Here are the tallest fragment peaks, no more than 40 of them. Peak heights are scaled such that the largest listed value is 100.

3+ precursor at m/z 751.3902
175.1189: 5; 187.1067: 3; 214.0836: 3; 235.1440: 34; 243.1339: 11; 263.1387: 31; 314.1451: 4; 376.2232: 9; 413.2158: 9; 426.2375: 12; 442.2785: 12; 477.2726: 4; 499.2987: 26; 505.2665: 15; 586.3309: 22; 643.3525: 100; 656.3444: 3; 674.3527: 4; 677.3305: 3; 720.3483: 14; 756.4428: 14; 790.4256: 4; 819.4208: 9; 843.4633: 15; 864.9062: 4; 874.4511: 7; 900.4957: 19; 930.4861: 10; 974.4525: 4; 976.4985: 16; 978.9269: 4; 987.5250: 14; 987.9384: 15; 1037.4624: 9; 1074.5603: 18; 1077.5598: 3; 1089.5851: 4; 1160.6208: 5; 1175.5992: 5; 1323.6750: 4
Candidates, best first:
1. YVLEPSLQFTSSGSLGSGPVAR (confidence 99%)
Mass error: +0.1 ppm | Explained intensity: 77% | Cleavages seen: 15 of 21 | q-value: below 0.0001 | Species: Nezara viridula | Neutral mass: 2251.149 Da
Identified fragments: 175.1189 (y1), 235.1440 (a2), 243.1339 (LE internal), 263.1387 (b2), 376.2232 (b3), 426.2375 (PSLQ internal), 442.2785 (y4), 477.2726 (a4), 499.2987 (y5), 505.2665 (b4), 586.3309 (y6), 643.3525 (y7), 674.3527 (PSLQFT internal), 756.4428 (y8), 843.4633 (y9), 874.4511 (y18 2+), 900.4957 (y10), 930.4861 (b8), 987.5250 (y11), 1074.5603 (y12), 1077.5598 (b9), 1175.5992 (y13)
Further peaks fit a co-eluting peptide: VNQAIWLLC[Carbamidomethyl]TGAR/2 at m/z 751.40, with 413.2158 (b4), 790.4256 (y7), 976.4985 (y8), 1089.5851 (y9), 1160.6208 (y10)

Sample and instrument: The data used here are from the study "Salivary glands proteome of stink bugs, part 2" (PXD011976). Sample origin: Nezara viridula. Sample details: material: salivary glands; sex and stage: mature female; extract: soluble protein extract, trypsin digest. Proteins were subjected to digestion with trypsin. Measured on Q Exactive Plus.